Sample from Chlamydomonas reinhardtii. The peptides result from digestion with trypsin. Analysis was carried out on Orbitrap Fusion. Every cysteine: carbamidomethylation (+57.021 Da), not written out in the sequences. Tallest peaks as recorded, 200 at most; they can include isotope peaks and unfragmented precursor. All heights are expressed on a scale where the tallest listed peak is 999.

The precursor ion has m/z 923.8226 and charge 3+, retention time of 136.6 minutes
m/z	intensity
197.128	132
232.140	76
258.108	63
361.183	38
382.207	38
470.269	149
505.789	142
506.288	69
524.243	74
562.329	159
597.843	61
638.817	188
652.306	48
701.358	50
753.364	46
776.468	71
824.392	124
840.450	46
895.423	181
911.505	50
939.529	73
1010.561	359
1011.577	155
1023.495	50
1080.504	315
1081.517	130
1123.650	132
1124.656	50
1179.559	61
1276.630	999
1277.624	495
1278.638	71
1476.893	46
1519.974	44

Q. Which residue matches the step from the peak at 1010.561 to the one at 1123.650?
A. The step is 113.089; leucine or isoleucine (L/I) has residue mass 113.084 and matches it.

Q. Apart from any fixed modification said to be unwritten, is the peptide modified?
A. Modifications to report: none.

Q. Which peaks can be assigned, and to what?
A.
ion	m/z
y2	232.14
y3	361.18
y4	524.24
y5	652.31
y6	753.36
y7	824.39
y8	895.42
y9	1023.50
y10	1080.50
y11	1179.56
y12	1276.63
y12^2	638.82
b2	197.13
b8	776.47
b9	939.53
b10	1010.56
b11	1123.65
internal-AEG	258.11
internal-PVGQ	382.21
y10 M+1	1081.52
b11 M+1	1124.66
y12 M+1	1277.62
y12 M+2	1278.64

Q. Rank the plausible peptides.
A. VPIPAAQVYAIAEGLPVGQAATQYEGR, 0.98

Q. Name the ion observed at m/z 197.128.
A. m/z: 197.128 | Ion: b2 | Description: the first 2 residues (VP), charge 1+

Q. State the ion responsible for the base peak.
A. The ion observed at m/z 1276.630 is y12. It represents the last 12 residues (PVGQAATQYEGR), charge 1+.

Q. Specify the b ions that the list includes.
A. b2, b8, b9, b10 and b11.